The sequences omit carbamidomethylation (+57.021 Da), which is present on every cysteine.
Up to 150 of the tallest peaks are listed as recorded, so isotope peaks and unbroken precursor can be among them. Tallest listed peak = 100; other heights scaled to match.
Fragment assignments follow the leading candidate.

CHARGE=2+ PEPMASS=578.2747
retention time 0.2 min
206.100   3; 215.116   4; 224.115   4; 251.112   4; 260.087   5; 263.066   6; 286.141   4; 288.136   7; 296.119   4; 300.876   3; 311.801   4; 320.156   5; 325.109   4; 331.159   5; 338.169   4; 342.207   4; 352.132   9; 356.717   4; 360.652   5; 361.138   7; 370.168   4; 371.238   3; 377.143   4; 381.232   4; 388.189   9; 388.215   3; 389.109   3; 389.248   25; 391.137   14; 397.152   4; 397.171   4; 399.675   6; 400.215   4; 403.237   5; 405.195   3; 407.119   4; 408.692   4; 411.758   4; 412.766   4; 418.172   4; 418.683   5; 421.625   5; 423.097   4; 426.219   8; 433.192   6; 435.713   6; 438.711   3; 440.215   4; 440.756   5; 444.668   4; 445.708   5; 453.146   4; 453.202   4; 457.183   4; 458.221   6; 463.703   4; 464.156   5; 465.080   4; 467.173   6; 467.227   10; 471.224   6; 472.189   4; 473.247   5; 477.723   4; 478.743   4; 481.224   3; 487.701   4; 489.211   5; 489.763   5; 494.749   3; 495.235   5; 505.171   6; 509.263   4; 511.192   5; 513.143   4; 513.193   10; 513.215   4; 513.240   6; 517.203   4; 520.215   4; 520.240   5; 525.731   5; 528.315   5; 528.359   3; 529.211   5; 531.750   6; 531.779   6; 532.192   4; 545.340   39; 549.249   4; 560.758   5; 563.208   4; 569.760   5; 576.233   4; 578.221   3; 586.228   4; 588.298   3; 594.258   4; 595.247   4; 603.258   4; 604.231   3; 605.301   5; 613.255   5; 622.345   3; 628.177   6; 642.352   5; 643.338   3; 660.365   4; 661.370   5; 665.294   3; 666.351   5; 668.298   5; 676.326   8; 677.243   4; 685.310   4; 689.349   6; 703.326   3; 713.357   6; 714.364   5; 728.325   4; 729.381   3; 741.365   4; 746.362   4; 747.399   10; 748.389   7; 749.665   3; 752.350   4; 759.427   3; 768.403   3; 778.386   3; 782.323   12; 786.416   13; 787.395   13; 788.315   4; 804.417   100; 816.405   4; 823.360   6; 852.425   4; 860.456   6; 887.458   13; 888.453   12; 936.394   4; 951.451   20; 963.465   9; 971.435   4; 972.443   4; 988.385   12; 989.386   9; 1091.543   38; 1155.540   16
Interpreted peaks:
y(3)+ +NKK	389.248
y(5)+ +GV	545.340
y(6)+ +D	660.365
y(7)+ +S	747.399
y(8)+ +G	804.417
y(9)+ +M(ox)	951.451
b(3)+ +GFM(ox)	352.132
y(3)-H2O+	371.238
y(5)-NH3+	528.315
y(6)-H2O+	642.352
y(6)-NH3+	643.338
y(7)-H2O+	729.381
y(8)-H2O+	786.416
y(8)-NH3+	787.395
y(9)-CH4SO+	887.458
y(9)-H2O++	467.227
b(3)-CH4SO+	288.136
b(4)-H2O+	391.137
b(7)-CH4SO+	604.231
parent-NH3++	569.760
parent+	1155.540
int. GSD	260.087
int. M(ox)GSD	407.119
y(9)-CH4SO+ isotope	888.453
Possible peptides: {"GFM(ox)GSDGVNKK": "confident, 99%"}
Explained intensity: 35%; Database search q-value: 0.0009; Precursor neutral mass: 1154.535 Da

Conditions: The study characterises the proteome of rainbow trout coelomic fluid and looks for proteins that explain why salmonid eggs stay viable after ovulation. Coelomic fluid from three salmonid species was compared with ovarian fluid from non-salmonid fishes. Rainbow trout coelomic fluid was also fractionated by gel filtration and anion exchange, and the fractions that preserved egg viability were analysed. For digestion, trypsin was used. MS/MS acquired on timsTOF Pro.